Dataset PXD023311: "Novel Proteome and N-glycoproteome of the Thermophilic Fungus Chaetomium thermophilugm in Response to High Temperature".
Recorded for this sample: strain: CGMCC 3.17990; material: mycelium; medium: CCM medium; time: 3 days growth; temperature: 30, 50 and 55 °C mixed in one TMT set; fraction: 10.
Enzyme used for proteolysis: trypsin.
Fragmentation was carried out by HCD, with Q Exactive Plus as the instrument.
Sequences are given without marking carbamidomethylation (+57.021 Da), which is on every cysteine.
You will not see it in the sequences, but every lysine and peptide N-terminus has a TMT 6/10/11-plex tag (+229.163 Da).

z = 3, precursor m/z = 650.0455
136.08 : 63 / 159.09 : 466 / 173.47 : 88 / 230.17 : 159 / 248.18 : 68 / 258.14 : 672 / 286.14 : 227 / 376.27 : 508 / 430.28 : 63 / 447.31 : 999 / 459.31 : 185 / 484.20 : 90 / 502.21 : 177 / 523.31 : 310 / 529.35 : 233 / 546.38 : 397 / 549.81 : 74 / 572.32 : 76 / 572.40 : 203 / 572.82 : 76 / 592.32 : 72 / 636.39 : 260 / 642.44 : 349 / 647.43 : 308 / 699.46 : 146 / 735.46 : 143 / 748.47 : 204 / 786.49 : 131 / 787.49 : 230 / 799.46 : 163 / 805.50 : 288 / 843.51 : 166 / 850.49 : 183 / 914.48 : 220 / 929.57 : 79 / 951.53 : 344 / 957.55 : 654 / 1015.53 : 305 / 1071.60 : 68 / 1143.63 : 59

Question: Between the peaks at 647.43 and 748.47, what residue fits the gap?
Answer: The gap equals 101.04 and corresponds to threonine (T), which has a residue mass of 101.05.

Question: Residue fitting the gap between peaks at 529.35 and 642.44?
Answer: Observed difference: 113.09. Matching residue: leucine or isoleucine (L/I). Residue mass: 113.08.

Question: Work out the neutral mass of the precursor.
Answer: That works out to 1947.115 Da: (m/z − 1.00728) × 3.

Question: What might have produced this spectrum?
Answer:
1. VTVIGSGNWGTTVAK (confidence 0.99)

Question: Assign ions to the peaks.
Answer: 376.27 is y1 | 447.31 is y2 | 546.38 is y3 | 647.43 is y4 | 748.47 is y5 | 805.50 is y6 | 430.28 is b2 | 529.35 is b3 | 642.44 is b4 | 699.46 is b5 | 786.49 is b6 | 843.51 is b7 | 957.55 is b8 | 1143.63 is b9 | 787.49 is y6-H2O | 572.82 is y9-H2O 2+ | 258.14 is int. IGS | 159.09 is immonium W | 230.17 is cleaved tag

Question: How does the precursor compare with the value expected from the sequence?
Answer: Calculation gives m/z 650.0471, hence an error of -2.5 ppm.

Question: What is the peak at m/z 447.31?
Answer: Ion: y2. m/z: 447.31. Corresponds to the last 2 residues (AK), charge 1+.

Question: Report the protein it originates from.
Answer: Glycerol-3-phosphate dehydrogenase [NAD(+)] (CTHT_0056030, G0SC59, Chaetomium thermophilum), residues 10 to 24.